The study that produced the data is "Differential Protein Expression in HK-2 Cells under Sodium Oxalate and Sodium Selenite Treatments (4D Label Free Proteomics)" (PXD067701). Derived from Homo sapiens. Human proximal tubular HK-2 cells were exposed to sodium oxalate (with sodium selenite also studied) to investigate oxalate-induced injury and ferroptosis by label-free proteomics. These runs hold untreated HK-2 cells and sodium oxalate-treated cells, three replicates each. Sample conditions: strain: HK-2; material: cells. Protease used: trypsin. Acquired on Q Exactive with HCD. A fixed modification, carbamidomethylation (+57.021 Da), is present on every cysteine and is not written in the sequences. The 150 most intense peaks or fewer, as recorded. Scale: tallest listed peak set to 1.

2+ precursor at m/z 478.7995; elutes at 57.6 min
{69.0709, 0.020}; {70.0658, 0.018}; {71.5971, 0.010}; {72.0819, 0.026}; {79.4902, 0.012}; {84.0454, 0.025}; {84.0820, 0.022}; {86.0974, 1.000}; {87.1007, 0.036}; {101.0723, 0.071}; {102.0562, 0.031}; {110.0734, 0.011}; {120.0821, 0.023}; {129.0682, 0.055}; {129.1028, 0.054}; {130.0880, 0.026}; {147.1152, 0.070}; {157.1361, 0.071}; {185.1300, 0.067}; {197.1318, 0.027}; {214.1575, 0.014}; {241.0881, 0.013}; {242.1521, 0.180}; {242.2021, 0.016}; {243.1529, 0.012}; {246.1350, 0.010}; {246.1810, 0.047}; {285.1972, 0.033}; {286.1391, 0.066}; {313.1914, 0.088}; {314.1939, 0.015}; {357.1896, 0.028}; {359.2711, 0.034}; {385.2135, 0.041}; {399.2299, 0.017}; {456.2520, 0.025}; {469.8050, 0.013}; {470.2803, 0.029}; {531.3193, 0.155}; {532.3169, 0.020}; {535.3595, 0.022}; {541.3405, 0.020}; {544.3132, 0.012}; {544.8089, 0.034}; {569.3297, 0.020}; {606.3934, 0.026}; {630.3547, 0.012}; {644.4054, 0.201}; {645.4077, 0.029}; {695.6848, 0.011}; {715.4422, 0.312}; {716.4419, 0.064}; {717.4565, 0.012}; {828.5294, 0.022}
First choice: GAIAIGDLVK - high, 99%
Modified residues: none; Calculated monoisotopic mass: 955.5702 Da; Error: +14.8 ppm; Explained intensity: 84%; Bonds covered: 7 of 9; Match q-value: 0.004; Organism: Homo sapiens; Neutral mass: 955.584 Da; Specificity: one end was not made by the enzyme; Order taken from the database: G1-A2, G6-D7
Marked peaks:
147.12,y1
246.18,y2
359.27,y3
531.32,y5
644.41,y6
715.44,y7
828.53,y8
129.07,b2
242.15,b3
313.19,b4
129.10,y1-H2O
130.09,y1-NH3
101.07,a2
214.16,a3
285.20,a4
470.28,precursor-NH3 2+
157.14,int. AI-CO
185.13,int. AI
385.21,int. GDLV
399.23,int. IGDL
72.08,V immonium
84.08,K-NH3 immonium
86.10,L/I immonium
87.10,L/I immonium isotope
243.15,b3 isotope
314.19,b4 isotope
645.41,y6 isotope
716.44,y7 isotope